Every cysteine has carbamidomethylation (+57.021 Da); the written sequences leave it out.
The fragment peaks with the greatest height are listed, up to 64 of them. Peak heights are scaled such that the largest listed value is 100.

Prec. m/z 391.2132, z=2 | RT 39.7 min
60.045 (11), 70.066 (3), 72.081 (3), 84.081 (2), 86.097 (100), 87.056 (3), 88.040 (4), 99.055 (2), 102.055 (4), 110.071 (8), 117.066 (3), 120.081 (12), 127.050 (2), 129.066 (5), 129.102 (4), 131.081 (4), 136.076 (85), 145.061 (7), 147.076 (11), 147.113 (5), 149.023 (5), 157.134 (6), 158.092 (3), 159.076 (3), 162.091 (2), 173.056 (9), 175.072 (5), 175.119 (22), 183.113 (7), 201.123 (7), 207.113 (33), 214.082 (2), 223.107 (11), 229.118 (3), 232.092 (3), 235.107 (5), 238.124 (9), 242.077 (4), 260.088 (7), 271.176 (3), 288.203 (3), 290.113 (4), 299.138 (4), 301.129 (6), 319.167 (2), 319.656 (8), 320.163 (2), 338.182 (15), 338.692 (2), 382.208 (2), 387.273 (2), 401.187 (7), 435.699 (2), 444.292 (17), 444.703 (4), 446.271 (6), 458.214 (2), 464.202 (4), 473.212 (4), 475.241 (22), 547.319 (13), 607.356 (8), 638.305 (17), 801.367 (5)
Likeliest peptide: SSYGVLR (99%)
From protein: dTDP-4-dehydrorhamnose 3,5-epimerase (rfbC_1, D8E098) | Protein's organism: Segatella baroniae | Precursor neutral mass: 780.412 Da | Stretches of unproven order: none
Peaks accounted for: [(175.119, "y1"), (288.203, "y2"), (387.273, "y3"), (444.292, "y4"), (607.356, "y5"), (175.072, "b2"), (158.092, "y1-NH3"), (271.176, "y2-NH3"), (338.692, "y6-H2O++"), (60.045, "a1"), (147.076, "a2"), (382.208, "precursor-H2O++"), (320.163, "internal YGV"), (72.081, "imm V"), (86.097, "imm L/I"), (136.076, "imm Y")]

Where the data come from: Biological source: Segatella baroniae B14. Cleaved with trypsin. The measurements used Q Exactive HF as the mass spectrometer and HCD for fragmentation.